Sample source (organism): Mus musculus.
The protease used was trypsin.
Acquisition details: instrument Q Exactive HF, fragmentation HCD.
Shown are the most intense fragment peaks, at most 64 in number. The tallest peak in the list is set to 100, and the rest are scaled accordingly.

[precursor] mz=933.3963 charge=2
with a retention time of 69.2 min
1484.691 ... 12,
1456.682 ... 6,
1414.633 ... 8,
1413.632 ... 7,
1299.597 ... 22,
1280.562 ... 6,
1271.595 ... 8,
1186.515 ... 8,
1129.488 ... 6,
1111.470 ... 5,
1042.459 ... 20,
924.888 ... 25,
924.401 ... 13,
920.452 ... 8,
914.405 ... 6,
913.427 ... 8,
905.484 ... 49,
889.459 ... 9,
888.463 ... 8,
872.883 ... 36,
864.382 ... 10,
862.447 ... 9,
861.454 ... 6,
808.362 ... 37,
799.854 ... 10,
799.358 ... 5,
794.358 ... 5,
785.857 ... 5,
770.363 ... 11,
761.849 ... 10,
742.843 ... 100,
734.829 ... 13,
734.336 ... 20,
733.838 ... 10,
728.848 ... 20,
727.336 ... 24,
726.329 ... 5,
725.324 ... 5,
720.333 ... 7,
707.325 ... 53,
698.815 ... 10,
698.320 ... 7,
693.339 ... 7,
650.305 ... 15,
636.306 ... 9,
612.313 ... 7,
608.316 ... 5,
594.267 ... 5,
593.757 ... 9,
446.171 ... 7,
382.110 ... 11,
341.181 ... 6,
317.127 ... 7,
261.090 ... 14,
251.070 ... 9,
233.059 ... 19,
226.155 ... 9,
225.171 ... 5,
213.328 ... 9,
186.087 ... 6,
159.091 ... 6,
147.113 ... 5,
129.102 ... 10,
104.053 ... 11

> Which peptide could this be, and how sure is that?
KPDRDDWESGLNAMEC
Chance of being right: 99%

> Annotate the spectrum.
- 104.053: imm. M
- 159.091: imm. W
- 186.087: internal NA
- 226.155: b(2)+
- 233.059: y(2)-H2O+
- 251.070: y(2)+
- 261.090: internal ME
- 317.127: internal NAM
- 341.181: b(3)+
- 382.110: y(3)+
- 446.171: internal NAME
- 593.757: b(10)++
- 612.313: b(5)+
- 650.305: b(11)++
- 698.320: b(12)-H2O++
- 698.815: b(12)-NH3++
- 707.325: b(12)++
- 727.336: b(6)+
- 733.838: b(13)-H2O++
- 734.336: b(13)-NH3++
- 742.843: b(13)++
- 799.358: b(14)-H2O++
- 799.854: b(14)-NH3++
- 808.362: b(14)++
- 872.883: b(15)++
- 913.427: b(7)+
- 924.888: p-NH3++
- 1042.459: b(8)+
- 1111.470: b(9)-H2O+
- 1129.488: b(9)+
- 1186.515: b(10)+
- 1271.595: a(11)+
- 1299.597: b(11)+
- 1413.632: b(12)+
- 1414.633: b(12)+ 13C
- 1456.682: a(13)+
- 1484.691: b(13)+

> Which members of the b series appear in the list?
b2, b3, b5, b6, b7, b8, b9, b10, b11, b12, b13, b14 and b15.

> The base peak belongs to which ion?
m/z 742.843: b(13)++, the first 13 residues (KPDRDDWESGLNA), charge 2+.